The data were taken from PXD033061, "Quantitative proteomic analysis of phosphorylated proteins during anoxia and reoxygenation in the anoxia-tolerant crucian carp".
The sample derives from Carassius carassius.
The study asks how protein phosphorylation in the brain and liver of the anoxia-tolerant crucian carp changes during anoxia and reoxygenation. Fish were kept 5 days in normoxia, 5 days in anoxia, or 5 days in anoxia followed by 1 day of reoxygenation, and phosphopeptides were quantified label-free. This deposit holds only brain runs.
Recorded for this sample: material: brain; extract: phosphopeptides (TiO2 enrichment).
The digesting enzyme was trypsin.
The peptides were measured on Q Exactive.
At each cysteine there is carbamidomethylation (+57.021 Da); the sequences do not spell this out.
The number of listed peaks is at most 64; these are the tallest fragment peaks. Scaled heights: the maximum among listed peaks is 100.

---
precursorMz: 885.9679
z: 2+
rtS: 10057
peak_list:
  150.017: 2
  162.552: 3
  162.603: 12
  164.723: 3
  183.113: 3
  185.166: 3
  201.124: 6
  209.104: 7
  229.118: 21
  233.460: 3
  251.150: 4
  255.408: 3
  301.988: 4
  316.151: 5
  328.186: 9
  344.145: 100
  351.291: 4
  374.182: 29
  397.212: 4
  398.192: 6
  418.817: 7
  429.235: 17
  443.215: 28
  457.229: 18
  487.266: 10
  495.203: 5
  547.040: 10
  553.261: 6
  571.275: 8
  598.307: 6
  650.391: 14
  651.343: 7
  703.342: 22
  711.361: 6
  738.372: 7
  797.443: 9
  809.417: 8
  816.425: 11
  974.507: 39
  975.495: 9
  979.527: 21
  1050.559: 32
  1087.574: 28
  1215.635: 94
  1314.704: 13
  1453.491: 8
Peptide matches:
1. IDDLVGALSALSELHAF, 99%
Modifications: none
Calculated mass: 1769.9200 Da
Precursor mass error: +0.7 ppm
Intensity explained: 64%
Bonds covered: 10 of 16
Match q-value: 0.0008
Protein match: Hemoglobin subunit alpha (hba, P02018)
Precursor neutral mass: 1769.921 Da
Cleavage: one end was not made by the enzyme
Order not shown by the fragments: I1-D2, G6-A7, S9-A10, S12-E13, H15-F17
Annotation: 201.124 is a2+; 209.104 is int HA; 229.118 is b2+; 251.150 is int LH; 316.151 is a3+; 328.186 is int DLV; 344.145 is b3+; 374.182 is y3+; 429.235 is a4+; 443.215 is int DDLV; 457.229 is b4+; 487.266 is y4+; 703.342 is y6+; 797.443 is b8+; 816.425 is y7+; 1087.574 is y10+; 1215.635 is y12+; 1314.704 is y13+